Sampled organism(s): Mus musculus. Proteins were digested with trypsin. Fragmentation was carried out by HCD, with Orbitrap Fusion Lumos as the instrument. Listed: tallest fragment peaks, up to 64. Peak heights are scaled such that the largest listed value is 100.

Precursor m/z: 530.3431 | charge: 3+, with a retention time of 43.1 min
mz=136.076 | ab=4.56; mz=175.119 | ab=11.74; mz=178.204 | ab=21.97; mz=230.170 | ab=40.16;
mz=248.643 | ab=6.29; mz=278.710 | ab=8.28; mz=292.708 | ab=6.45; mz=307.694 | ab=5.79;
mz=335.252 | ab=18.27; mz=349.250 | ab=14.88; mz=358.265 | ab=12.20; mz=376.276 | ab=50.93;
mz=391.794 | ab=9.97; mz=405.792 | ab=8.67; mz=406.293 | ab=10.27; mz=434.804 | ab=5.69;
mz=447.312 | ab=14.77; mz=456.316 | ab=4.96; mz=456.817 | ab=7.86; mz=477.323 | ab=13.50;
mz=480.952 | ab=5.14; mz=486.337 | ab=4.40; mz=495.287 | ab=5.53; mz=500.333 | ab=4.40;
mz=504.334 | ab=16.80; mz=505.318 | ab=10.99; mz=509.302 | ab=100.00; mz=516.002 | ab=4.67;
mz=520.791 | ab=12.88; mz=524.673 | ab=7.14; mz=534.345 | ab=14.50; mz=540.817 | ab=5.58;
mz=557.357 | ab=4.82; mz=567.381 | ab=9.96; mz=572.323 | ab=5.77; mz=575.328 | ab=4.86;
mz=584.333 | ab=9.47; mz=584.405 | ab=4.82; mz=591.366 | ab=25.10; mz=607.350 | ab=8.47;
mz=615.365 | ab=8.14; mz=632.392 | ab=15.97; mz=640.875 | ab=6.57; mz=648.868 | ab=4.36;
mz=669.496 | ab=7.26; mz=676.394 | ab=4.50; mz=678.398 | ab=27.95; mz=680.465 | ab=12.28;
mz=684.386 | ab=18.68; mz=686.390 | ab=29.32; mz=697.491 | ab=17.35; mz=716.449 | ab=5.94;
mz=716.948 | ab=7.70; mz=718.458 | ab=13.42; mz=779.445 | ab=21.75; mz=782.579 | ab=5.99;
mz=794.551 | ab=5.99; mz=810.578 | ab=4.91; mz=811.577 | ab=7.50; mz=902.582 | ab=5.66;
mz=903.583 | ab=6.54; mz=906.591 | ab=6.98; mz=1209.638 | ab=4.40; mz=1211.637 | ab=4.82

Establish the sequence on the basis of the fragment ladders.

Precursor m/z 530.3431 at 3+ works out to 1588.007 Da neutral mass.

y ions read from the C-terminal end; the starting point is water plus a proton (19.018):
y1 376.276: +357.258 = K(+229.16)
y2 477.323: +101.047 = T
y3 534.345: +57.022 = G
y4 591.366: +57.021 = G
y5 678.398: +87.032 = S
y6 779.445: +101.047 = T
From the final y ion to the full peptide (MH+): 809.57 = an open gap

Reading the b ions from the N-terminus, with a proton (1.007) as the start:
b? 584.405: +583.398 = an open gap
b? 697.491: +113.086 = L/I
b? 810.578: +113.087 = L/I

From these steps alone: [gap 583.398]LLTSGGTK[TMT6plex]. Any L could be I.

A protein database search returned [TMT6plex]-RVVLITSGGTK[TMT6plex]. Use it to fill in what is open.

583.398 Da is [TMT6plex]-RVV, whose residues add up to 583.401.
Peptide mass: 1588.008 Da (calculated).

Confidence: almost certain, 99%
Identified fragments: 376.276: y1; 477.323: y2; 534.345: y3; 591.366: y4; 678.398: y5; 779.445: y6; 584.405: b3; 292.708: b3 2+; 697.491: b4; 349.250: b4 2+; 810.578: b5; 405.792: b5 2+; 456.316: b6 2+; 358.265: y1-H2O; 567.381: b3-NH3; 680.465: b4-NH3; 447.312: b6-H2O 2+; 669.496: a4; 782.579: a5; 230.170: intact tag